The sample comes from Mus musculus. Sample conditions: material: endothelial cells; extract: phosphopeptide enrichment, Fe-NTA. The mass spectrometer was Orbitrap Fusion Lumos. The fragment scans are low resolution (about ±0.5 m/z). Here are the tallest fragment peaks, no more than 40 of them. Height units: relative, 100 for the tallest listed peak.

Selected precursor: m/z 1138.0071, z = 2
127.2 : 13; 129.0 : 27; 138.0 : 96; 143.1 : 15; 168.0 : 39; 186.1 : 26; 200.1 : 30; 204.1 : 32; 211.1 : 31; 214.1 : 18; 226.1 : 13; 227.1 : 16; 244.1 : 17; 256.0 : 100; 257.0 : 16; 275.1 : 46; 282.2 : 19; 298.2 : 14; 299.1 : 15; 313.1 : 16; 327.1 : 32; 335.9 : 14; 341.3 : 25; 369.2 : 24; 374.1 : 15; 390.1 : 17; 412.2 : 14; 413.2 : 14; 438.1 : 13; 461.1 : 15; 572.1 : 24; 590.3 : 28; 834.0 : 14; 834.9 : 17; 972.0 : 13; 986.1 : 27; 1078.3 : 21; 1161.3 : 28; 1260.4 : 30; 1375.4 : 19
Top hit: AALLAQYADVT[+79.9663]DEEDEADKK
Assignment confidence: confident
Next best: none in contention
PTMs: phosphorylation on T11; Formula: C93H148N23O41P; Calculated monoisotopic mass: 2273.9941 Da; Share of listed intensity explained: 41%; Organism: Mus musculus; Observed mass: 2274.000 Da
Identified fragments:
129.0 y1-H2O+
143.1 b2+
256.0 b3+
275.1 y2+
369.2 b4+
390.1 y3+
412.2 a5+
461.1 y4+
572.1 y5-H2O+
590.3 y5+
1078.3 y9+
1161.3 y10-H3PO4+
1260.4 y11-H3PO4+
1375.4 y12-H3PO4+